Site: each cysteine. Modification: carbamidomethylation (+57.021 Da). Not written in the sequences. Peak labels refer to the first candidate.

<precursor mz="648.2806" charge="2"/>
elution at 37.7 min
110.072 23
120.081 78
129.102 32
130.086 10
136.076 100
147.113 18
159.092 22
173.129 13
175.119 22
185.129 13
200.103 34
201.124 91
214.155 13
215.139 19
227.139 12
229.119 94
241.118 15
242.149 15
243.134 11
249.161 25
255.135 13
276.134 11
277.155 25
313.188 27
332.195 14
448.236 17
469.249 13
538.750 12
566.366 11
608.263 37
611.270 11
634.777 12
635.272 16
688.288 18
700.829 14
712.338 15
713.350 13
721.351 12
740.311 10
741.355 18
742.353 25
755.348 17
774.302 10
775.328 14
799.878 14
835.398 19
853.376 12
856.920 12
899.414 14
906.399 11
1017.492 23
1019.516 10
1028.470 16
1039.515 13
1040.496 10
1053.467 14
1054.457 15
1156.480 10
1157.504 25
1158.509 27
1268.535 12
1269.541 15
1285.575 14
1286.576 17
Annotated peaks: y1 +R = 175.119, y3 +CL = 448.236, y4 +C = 608.263, y5 +L = 721.351, y6 +N = 835.398, b6 = 688.288, Imm-Y = 136.076
Interpretation: (pyro)-QGYENLCCLR [secure, 99%]
Chemical formula: C53H82N16O18S2 | Precursor mass error: +2.5 ppm | Intensity explained: 17% | Bonds covered: 5 of 9 | Neutral mass: 1294.547 Da

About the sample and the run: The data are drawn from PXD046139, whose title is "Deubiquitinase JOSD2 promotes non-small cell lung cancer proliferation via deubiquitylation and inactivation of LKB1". The sample was taken from Homo sapiens. Conditions of this sample: material: cell lysate affinity pull-down. The protease here was trypsin. The measurements used Q Exactive Plus as the mass spectrometer and HCD for fragmentation.